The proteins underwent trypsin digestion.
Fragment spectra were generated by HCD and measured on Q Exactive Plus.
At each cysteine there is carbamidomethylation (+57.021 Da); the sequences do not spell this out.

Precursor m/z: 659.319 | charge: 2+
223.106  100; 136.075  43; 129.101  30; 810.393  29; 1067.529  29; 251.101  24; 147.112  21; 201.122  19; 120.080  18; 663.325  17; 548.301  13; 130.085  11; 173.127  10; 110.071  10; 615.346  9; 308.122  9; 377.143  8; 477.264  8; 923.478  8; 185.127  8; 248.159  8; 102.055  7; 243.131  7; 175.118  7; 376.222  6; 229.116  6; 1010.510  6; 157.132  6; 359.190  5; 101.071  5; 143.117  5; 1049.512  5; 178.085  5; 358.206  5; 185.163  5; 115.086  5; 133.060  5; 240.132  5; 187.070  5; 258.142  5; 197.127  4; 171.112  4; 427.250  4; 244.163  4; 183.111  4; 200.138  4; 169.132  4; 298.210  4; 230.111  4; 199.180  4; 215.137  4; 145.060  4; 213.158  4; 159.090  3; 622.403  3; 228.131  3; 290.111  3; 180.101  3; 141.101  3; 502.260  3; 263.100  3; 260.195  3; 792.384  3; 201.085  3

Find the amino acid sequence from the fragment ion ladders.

Converting the precursor at m/z 659.319 (2+) to neutral mass gives 1316.623 Da.

y ladder, read from the C-terminal end, beginning with water plus a proton (19.018):
y1 147.112: +128.094 = K
y2 248.159: +101.047 = T
y4 477.264: +229.105 = a gap that may be Q + T (this step gives no order)
y5 548.301: +71.037 = A
y6 663.325: +115.024 = D
y7 810.393: +147.068 = F
y8 923.478: +113.085 = L/I
y9 1010.510: +87.032 = S
y10 1067.529: +57.019 = G
From the last y ion to the whole peptide (MH+): 250.10 = a gap that may be S + Y (this step gives no order)

The b ladder begins at 1.007 (a proton) and is read from the N-terminus:
b2 251.101: +250.094 = a gap that may be S + Y (this step gives no order)
b3 308.122: +57.021 = G

Sequence with mass gaps: [250.094 Da]GSLFDA[229.105 Da]TK. Leu and Ile weigh the same, so both are written L.

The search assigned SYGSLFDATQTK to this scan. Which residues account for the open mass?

The gap of 250.094 is SY, calculated 250.095.
The gap of 229.105 is TQ, calculated 229.106.
The whole peptide comes to 1316.625 Da, against 1316.623 measured.

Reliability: confident, 99%
Labelled peaks:
  147.112 y_1 +K
  248.159 y_2 +T
  477.264 y_4 +TQ
  548.301 y_5 +A
  663.325 y_6 +D
  810.393 y_7 +F
  923.478 y_8 +L
  1010.510 y_9 +S
  1067.529 y_10 +G
  251.101 b_2 +SY
  308.122 b_3 +G
  129.101 y_1-18
  130.085 y_1-17
  358.206 y_3-18
  359.190 y_3-17
  792.384 y_7-18
  1049.512 y_10-18
  290.111 b_3-18
  377.143 b_4-18
  223.106 a_2
  145.060 int GS
  173.127 int SL-28
  183.111 int SL-18
  187.070 int DA
  201.122 int SL
  230.111 int TQ
  240.132 int GSL-18
  258.142 int GSL
  263.100 int FD
  101.071 Imm-Q
  120.080 Imm-F
  136.075 Imm-Y